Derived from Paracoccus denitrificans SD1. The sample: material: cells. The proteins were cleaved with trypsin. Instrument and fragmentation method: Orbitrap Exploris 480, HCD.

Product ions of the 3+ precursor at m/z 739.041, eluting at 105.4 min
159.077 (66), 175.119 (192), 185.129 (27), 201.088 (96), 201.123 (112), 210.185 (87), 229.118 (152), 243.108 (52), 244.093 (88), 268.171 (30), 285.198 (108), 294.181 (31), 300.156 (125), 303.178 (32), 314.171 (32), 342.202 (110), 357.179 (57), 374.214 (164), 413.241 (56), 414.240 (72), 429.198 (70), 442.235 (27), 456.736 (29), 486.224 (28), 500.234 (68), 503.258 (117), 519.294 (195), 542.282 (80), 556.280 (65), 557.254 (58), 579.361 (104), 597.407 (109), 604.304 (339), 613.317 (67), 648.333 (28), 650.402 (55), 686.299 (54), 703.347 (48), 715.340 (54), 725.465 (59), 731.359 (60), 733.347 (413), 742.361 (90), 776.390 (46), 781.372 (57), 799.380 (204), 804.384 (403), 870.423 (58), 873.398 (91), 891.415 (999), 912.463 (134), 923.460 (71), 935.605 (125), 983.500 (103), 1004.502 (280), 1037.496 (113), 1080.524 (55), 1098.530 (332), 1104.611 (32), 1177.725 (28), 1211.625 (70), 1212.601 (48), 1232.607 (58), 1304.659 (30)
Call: IDLAEAEGLADLLSAETEAQR
Confidence: secure, 99%
PTMs: none; Chemical formula: C93H155N25O37; Theoretical neutral mass: 2214.1016 Da; Explained intensity: 73%; Bonds covered: 19 of 20; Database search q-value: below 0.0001; Source protein: tRNA modification GTPase MnmE (mnmE, A1AXX6)
Matched peaks: int(SA) at 159.08; y1+ at 175.12; int(LA) at 185.13; int(AE) at 201.09; a2+ at 201.12; b2+ at 229.12; int(DLA) at 300.16; y2+ at 303.18; int(LAE) at 314.17; b3+ at 342.20; int(GLAD) at 357.18; y3+ at 374.21; b4+ at 413.24; int(DLAE) at 429.20; y4-NH3+ at 486.22; y4+ at 503.26; b5+ at 542.28; y5+ at 604.30; b6+ at 613.32; y6-H2O+ at 715.34; y6+ at 733.35; b7+ at 742.36; b8-H2O+ at 781.37; b8+ at 799.38; y7+ at 804.38; y8-H2O+ at 873.40; y8+ at 891.42; b9+ at 912.46; b10+ at 983.50; y9+ at 1004.50; b11-H2O+ at 1080.52; b11+ at 1098.53; b12+ at 1211.63; y11+ at 1232.61